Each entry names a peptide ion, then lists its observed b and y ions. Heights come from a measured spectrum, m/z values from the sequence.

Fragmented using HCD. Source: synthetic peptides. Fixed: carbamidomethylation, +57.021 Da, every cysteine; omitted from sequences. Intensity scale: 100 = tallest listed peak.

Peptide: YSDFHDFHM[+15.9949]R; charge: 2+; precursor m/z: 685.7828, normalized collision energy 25
175.119 = 17 (y1)
366.130 = 33 (b3)
429.687 = 50 (y6^2+)
459.213 = 17 (y3)
503.222 = 100 (y7^2+)
560.735 = 67 (y8^2+)
604.251 = 50 (y9^2+)
606.282 = 33 (y4)
650.257 = 33 (b5)
721.309 = 67 (y5)
765.284 = 33 (b6)
858.368 = 50 (y6)

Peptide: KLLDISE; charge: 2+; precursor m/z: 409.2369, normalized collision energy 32
148.060 = 100 (y1)
235.092 = 61 (y2)
242.186 = 6 (b2)
355.270 = 21 (b3)
470.297 = 50 (b4)
583.381 = 30 (b5)
670.413 = 5 (b6)

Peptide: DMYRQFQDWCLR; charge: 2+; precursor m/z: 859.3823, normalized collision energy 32
175.119 = 20 (y1)
247.075 = 10 (b2)
448.234 = 5 (y3)
566.239 = 10 (b4)
634.313 = 80 (y4)
749.340 = 5 (y5)
801.869 = 100 (y11^2+)
841.366 = 5 (b6)
877.398 = 10 (y6)
969.425 = 15 (b7)
1024.467 = 15 (y7)
1084.452 = 70 (b8)
1152.526 = 15 (y8)
1270.531 = 5 (b9)

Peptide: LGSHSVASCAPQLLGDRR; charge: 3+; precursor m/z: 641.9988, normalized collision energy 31
166.114 = 50 (y2^2+)
171.113 = 6 (b2)
175.119 = 16 (y1)
258.145 = 2 (b3)
331.220 = 14 (y2)
395.204 = 10 (b4)
477.778 = 10 (y8^2+)
482.236 = 12 (b5)
581.304 = 6 (b6)
593.311 = 6 (y10^2+)
636.828 = 16 (y11^2+)
652.341 = 4 (b7)
672.346 = 44 (y12^2+)
721.880 = 48 (y13^2+)
729.437 = 2 (y6)
765.396 = 100 (y14^2+)
833.926 = 12 (y15^2+)
877.442 = 6 (y16^2+)
905.952 = 8 (y17^2+)
970.441 = 6 (b10)

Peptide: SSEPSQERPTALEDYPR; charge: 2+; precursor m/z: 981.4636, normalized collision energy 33
175.071 = 1 (b2)
175.119 = 11 (y1)
272.172 = 11 (y2)
435.235 = 100 (y3)
550.262 = 15 (y4)
609.317 = 16 (y10^2+)
679.305 = 1 (y5)
737.868 = 1 (y12^2+)
745.300 = 1 (b7)
792.389 = 3 (y6)
829.910 = 63 (y14^2+)
863.426 = 2 (y7)
901.401 = 8 (b8)
1061.526 = 23 (y9)
1283.623 = 2 (b12)
1412.665 = 8 (b13)
1527.692 = 52 (b14)
1690.755 = 3 (b15)

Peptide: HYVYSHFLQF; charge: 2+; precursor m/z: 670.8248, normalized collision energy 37
166.086 = 96 (y1)
294.145 = 8 (y2)
301.130 = 81 (b2)
394.180 = 100 (b6^2+)
400.198 = 20 (b3)
467.714 = 25 (b7^2+)
563.261 = 18 (b4)
650.293 = 57 (b5)
787.352 = 34 (b6)
934.421 = 7 (b7)

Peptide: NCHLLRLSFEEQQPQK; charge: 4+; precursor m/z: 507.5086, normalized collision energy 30
147.113 = 33 (y1)
186.616 = 8 (y3^2+)
275.081 = 10 (b2)
275.171 = 9 (y2)
372.224 = 100 (y3)
397.708 = 10 (b6^2+)
412.140 = 5 (b3)
454.250 = 11 (b7^2+)
497.766 = 46 (b8^2+)
500.283 = 11 (y4)
525.224 = 8 (b4)
571.300 = 27 (b9^2+)
628.341 = 14 (y5)
635.822 = 71 (b10^2+)
700.343 = 46 (b11^2+)
757.384 = 8 (y6)
764.372 = 19 (b12^2+)
828.402 = 3 (b13^2+)
994.525 = 9 (b8)
1141.594 = 4 (b9)

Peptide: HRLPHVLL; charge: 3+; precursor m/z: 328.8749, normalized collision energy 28
132.102 = 14 (y1)
245.186 = 3 (y2)
252.656 = 2 (b4^2+)
294.167 = 3 (b2)
321.185 = 100 (b5^2+)
370.719 = 18 (b6^2+)
407.251 = 4 (b3)
427.261 = 2 (b7^2+)
504.304 = 3 (b4)
641.363 = 29 (b5)
740.431 = 1 (b6)

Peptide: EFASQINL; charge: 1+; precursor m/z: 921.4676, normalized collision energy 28
246.145 = 23 (y2)
277.118 = 47 (b2)
348.155 = 54 (b3)
359.229 = 24 (y3)
435.187 = 26 (b4)
487.287 = 16 (y4)
563.246 = 100 (b5)
574.320 = 13 (y5)
676.330 = 84 (b6)
790.373 = 16 (b7)

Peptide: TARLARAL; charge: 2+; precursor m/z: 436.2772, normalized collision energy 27
132.102 = 90 (y1)
173.092 = 46 (b2)
203.139 = 33 (y2)
329.193 = 31 (b3)
335.211 = 73 (b6^2+)
359.240 = 14 (y3)
370.730 = 23 (b7^2+)
385.753 = 18 (y7^2+)
430.277 = 42 (y4)
513.314 = 14 (b5)
543.361 = 100 (y5)

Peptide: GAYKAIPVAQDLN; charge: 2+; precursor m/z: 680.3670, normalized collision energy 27
133.061 = 30 (y1)
246.145 = 15 (y2)
292.129 = 4 (b3)
351.203 = 7 (b7^2+)
361.172 = 6 (y3)
400.737 = 2 (b8^2+)
420.224 = 5 (b4)
436.255 = 9 (b9^2+)
489.230 = 7 (y4)
491.261 = 25 (b5)
500.285 = 4 (b10^2+)
557.798 = 18 (b11^2+)
560.267 = 10 (y5)
604.345 = 100 (b6)
614.340 = 3 (b12^2+)
616.338 = 2 (y11^2+)
651.856 = 4 (y12^2+)
701.398 = 3 (b7)
756.389 = 58 (y7)
800.466 = 36 (b8)
869.473 = 2 (y8)
871.504 = 24 (b9)
999.562 = 10 (b10)
1068.605 = 1 (y10)
1114.589 = 35 (b11)
1227.673 = 9 (b12)

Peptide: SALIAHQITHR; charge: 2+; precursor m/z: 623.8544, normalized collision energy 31
159.076 = 12 (b2)
175.119 = 17 (y1)
272.160 = 72 (b3)
312.178 = 7 (y2)
385.245 = 13 (b4)
396.217 = 35 (y6^2+)
413.226 = 17 (y3)
431.736 = 29 (y7^2+)
456.282 = 6 (b5)
488.278 = 31 (y8^2+)
526.310 = 21 (y4)
544.820 = 28 (y9^2+)
580.338 = 7 (y10^2+)
593.341 = 6 (b6)
654.368 = 42 (y5)
721.399 = 8 (b7)
791.427 = 71 (y6)
834.483 = 7 (b8)
862.464 = 100 (y7)
935.531 = 4 (b9)
975.548 = 28 (y8)
1088.632 = 4 (y9)

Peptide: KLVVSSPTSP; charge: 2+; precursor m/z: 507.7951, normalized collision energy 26
116.071 = 100 (y1)
203.103 = 49 (y2)
242.186 = 3 (b2)
341.255 = 9 (b3)
401.203 = 10 (y4)
406.747 = 3 (b8^2+)
440.323 = 19 (b4)
450.263 = 3 (b9^2+)
488.235 = 4 (y5)
527.355 = 8 (b5)
575.267 = 4 (y6)
614.387 = 16 (b6)
674.336 = 3 (y7)
711.440 = 2 (b7)
812.488 = 41 (b8)
899.520 = 81 (b9)

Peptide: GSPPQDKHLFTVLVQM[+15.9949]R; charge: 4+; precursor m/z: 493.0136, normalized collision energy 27
145.061 = 7 (b2)
175.119 = 7 (y1)
225.610 = 6 (y3^2+)
242.114 = 2 (b3)
275.144 = 14 (y4^2+)
322.154 = 13 (y2)
331.686 = 7 (y5^2+)
450.213 = 100 (y3)
480.749 = 4 (b9^2+)
549.281 = 65 (y4)
554.283 = 8 (b10^2+)
576.647 = 3 (y14^3+)
604.807 = 44 (b11^2+)
608.998 = 19 (y15^3+)
630.350 = 5 (y10^2+)
654.341 = 77 (b12^2+)
662.365 = 18 (y5)
694.398 = 2 (y11^2+)
710.883 = 52 (b13^2+)
751.911 = 1 (y12^2+)
760.417 = 3 (b14^2+)
761.434 = 3 (y6)
862.482 = 2 (y7)
960.490 = 1 (b9)